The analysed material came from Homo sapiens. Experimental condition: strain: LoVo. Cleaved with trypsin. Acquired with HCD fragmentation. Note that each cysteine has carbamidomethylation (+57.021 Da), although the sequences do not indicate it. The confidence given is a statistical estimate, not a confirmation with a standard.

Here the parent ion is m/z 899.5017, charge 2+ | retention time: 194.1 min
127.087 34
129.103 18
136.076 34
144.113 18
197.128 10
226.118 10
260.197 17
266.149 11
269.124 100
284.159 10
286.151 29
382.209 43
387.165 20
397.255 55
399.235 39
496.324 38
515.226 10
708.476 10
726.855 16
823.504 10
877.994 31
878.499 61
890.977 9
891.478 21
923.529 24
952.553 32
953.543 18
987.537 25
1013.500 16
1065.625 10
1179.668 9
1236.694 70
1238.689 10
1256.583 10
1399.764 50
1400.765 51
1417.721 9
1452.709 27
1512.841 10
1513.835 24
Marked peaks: 260.197 (y2), 397.255 (y3), 496.324 (y4), 708.476 (y6), 823.504 (y7), 952.553 (y8), 1065.625 (y9), 1179.668 (y10), 1236.694 (y11), 1399.764 (y12), 1512.841 (y13), 286.151 (b2), 399.235 (b3), 129.103 (y1-H2O), 269.124 (b2-NH3), 382.209 (b3-NH3), 144.113 (a1), 890.977 (precursor-NH3^2+), 136.076 (imm Y), 1400.765 (y12 isotope)
Proposed peptide: [Carbamyl]-KNIYGNIEDLVVHIK (99%)
Modified residues: carbamylation on the N-terminus
Formula: C81H132N22O24
Calculated monoisotopic mass: 1796.9785 Da
Precursor mass error: +5.8 ppm
Matched intensity: 62%
Bond coverage: 11 of 14
Protein match: Alkyldihydroxyacetonephosphate synthase, peroxisomal (AGPS, O00116)
Protein positions: 323-337
Taxon: Homo sapiens
Precursor neutral mass: 1796.989 Da
Order not fixed by the main ion series: K1-N2, L10-V11, I14-K15